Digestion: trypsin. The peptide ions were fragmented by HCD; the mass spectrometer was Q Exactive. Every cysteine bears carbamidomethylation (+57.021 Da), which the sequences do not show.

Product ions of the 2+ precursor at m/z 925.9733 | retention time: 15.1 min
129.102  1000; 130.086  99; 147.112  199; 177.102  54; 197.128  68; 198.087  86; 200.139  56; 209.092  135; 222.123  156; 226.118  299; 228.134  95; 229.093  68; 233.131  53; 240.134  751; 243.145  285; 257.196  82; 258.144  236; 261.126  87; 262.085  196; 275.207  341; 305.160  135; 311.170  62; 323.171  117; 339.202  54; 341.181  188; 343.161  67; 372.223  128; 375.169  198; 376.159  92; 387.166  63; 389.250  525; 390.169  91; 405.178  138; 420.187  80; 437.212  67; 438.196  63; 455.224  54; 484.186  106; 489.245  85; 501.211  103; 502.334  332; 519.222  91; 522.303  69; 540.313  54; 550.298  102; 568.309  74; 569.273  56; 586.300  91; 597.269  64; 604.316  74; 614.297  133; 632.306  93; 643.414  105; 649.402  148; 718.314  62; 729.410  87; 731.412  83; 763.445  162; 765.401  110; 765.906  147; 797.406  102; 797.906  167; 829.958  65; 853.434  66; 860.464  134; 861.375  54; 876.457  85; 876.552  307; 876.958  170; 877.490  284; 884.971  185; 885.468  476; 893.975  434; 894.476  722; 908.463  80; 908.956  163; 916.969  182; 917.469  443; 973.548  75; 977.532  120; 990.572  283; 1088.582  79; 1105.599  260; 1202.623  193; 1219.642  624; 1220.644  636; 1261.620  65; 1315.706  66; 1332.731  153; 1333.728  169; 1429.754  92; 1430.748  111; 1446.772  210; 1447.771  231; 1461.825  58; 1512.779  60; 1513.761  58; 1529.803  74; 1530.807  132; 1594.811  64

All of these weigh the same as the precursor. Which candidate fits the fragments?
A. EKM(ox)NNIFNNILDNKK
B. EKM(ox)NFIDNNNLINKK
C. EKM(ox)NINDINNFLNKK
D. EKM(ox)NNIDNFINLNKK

C, i.e. EKM(ox)NINDINNFLNKK.

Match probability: 99%
Marked peaks:
y1-H2O	129.102
y1-NH3	130.086
y1	147.112
int NI-CO	200.139
int NI	228.134
int NN	229.093
b2-H2O	240.134
int NK	243.145
y2-H2O	257.196
b2	258.144
int M(ox)N	262.085
y2	275.207
b3-CH4SO	341.181
int IND	343.161
y3-NH3	372.223
int M(ox)NI	375.169
int NNF	376.159
b3-H2O	387.166
y3	389.250
b3	405.178
b4-CH4SO	455.224
int INNF	489.245
b4-H2O	501.211
y4	502.334
b4	519.222
b5-CH4SO	568.309
a5	604.316
b5-H2O	614.297
b5	632.306
y5	649.402
y6	763.445
y13-CH4SO(2+)	765.401
y13-CH4SO(2+) M+1	765.906
y13(2+)	797.406
y13(2+) M+1	797.906
y7-NH3	860.464
b7	861.375
y7	877.490
p-CH4SO(2+)	893.975
p-CH4SO(2+) M+1	894.476
p-H2O(2+)	916.969
p-NH3(2+)	917.469
y8-NH3	973.548
y8	990.572
y9	1105.599
y10-NH3	1202.623
y10	1219.642
y10 M+1	1220.644
y11-NH3	1315.706
y11	1332.731
y11 M+1	1333.728
y12-NH3	1429.754
y12-NH3 M+1	1430.748
y12	1446.772
y12 M+1	1447.771
y13-CH4SO	1529.803
y13-CH4SO M+1	1530.807